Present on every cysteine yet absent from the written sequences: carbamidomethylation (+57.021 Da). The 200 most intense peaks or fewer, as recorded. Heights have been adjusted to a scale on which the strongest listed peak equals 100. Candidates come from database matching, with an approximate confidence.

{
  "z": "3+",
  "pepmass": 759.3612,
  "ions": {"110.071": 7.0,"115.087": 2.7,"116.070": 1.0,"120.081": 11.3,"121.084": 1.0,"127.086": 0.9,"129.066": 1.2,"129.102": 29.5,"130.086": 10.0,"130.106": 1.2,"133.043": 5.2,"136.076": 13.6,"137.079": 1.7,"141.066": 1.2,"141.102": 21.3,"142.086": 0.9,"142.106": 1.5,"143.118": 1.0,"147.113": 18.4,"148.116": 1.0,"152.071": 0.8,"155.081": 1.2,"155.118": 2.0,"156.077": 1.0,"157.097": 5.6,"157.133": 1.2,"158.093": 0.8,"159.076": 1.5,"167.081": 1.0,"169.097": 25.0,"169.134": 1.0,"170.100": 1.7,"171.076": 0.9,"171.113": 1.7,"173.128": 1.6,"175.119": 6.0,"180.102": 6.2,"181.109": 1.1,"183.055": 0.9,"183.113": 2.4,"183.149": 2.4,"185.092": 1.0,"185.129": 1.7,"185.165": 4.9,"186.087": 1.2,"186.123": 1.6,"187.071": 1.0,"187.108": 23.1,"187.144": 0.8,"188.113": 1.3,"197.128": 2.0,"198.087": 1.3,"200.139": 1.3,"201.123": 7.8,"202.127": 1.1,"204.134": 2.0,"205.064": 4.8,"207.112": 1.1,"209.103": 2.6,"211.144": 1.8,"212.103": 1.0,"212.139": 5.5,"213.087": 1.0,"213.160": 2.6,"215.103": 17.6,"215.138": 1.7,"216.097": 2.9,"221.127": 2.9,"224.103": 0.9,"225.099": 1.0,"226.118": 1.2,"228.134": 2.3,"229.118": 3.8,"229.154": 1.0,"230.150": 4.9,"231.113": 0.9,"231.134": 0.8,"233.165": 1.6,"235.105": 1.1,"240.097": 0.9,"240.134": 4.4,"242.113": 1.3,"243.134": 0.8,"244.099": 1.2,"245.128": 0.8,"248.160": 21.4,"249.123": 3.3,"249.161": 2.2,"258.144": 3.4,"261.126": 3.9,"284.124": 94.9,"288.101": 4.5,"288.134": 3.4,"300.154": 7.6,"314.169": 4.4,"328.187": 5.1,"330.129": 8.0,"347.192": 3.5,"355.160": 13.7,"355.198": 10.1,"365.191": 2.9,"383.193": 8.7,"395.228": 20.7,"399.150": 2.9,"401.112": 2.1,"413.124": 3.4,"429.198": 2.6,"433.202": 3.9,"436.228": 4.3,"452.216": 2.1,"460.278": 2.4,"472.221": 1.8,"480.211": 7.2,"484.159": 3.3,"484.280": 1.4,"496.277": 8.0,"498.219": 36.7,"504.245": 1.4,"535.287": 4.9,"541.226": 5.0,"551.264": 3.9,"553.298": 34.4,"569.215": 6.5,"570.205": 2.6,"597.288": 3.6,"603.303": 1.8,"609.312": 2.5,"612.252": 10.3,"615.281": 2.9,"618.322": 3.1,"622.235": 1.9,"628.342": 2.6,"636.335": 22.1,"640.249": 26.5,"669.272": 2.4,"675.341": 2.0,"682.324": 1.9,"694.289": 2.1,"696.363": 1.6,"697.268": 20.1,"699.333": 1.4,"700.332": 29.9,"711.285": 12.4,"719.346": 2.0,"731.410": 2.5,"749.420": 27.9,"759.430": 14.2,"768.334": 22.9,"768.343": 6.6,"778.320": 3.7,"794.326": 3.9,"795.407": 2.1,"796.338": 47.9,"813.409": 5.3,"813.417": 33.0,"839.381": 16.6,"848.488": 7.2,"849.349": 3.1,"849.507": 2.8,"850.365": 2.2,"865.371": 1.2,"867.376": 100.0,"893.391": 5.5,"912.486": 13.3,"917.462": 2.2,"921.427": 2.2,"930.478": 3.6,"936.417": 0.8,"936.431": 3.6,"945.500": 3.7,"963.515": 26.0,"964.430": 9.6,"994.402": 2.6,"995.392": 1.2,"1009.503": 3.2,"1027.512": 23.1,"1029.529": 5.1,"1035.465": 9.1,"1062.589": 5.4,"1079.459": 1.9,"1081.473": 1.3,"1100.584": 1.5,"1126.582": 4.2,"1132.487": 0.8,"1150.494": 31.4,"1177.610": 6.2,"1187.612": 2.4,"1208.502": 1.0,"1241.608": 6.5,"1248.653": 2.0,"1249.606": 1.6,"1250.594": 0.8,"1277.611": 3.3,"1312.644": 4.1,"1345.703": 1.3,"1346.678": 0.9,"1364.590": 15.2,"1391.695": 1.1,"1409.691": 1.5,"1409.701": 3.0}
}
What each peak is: 147.113 y1 +K; 248.160 y2 +T; 395.228 y3 +F; 496.277 y4 +T; 553.298 y5 +G; 700.332 y6 +M(ox); 813.417 y7 +L; 912.486 y8 +V; 1027.512 y9 +D; 1126.582 y10 +V; 1241.608 y11 +D; 1312.644 y12 +A; 1409.701 y13 +P; 157.097 b2 +GV; 569.215 b5 +CDH; 640.249 b6 +A; 697.268 b7 +G; 796.338 b8 +V; 867.376 b9 +A; 964.430 b10 +P; 1035.465 b11 +A; 1150.494 b12 +D; 1364.590 b14 +VD; 130.086 y1-17; 230.150 y2-18; 231.134 y2-17; 116.070 y2-17^2; 535.287 y5-18; 636.335 y6-64; 682.324 y6-18; 749.420 y7-64; 795.407 y7-18; 848.488 y8-64; 963.515 y9-64; 1009.503 y9-18; 1062.589 y10-64; 1177.610 y11-64; 1248.653 y12-64; 1345.703 y13-64; 1391.695 y13-18; 622.235 b6-18; 1132.487 b12-18; 129.102 a2; 612.252 a6; 669.272 a7; 768.343 a8; 839.381 a9; 936.431 a10; 129.066 internal AG; 141.066 internal GT-18; 141.102 internal AP-28; 143.118 internal VA-28; 159.076 internal GT; 169.097 internal AP; 171.113 internal VA; 181.109 internal HA-28; 185.165 internal VL-28; 187.071 internal AD; 187.108 internal DV-28; 205.064 internal M(ox)G; 209.103 internal HA; 213.160 internal VL; 215.103 internal DV; 221.127 internal TF-28; 228.134 internal AGV; 231.113 internal TF-18; 240.134 internal APA; 249.123 internal TF; 261.126 internal LM(ox); 284.124 internal PAD; 314.169 internal VDV; 328.187 internal DVL; 330.129 internal DVD; 355.160 internal APAD; 365.191 internal HAGV; 383.193 internal PADV; 413.124 internal CDH; 429.198 internal DVDV; 484.159 internal CDHA; 498.219 internal PADVD; 597.288 internal PADVDV; 110.071 imm(H); 120.081 imm(F); 133.043 imm(C(cam)); 121.084 imm(F) M+1; 130.106 a2 M+1; 142.106 internal AP-28 M+1; 148.116 y1 M+1; 170.100 internal AP M+1; 188.113 internal DV-28 M+1; 249.161 y2 M+1
Putative IDs:
* GVCDHAGVAPADVDVLM(ox)GTFTK (prob. 0.99)
PTMs: oxidation on M17
Calculated monoisotopic mass: 2275.0613 Da
Error: +0.2 ppm
Share of listed intensity explained: 77%
Backbone bonds with an ion: 18 of 21
Observed mass: 2275.062 Da
Order taken from the database: G1-V2, C3-H5

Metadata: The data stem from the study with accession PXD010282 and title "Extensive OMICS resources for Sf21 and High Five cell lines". Species listed for the study: Spodoptera frugiperda and Trichoplusia ni. Sample details: strain: Sf21; material: cells; extract: tryptic peptides, high pH reversed-phase prefractionated; method: MaxQuant Andromeda peak list, HCD FTMS. Protease: trypsin. Charge deconvolution was applied to those fragments whose charge was readable.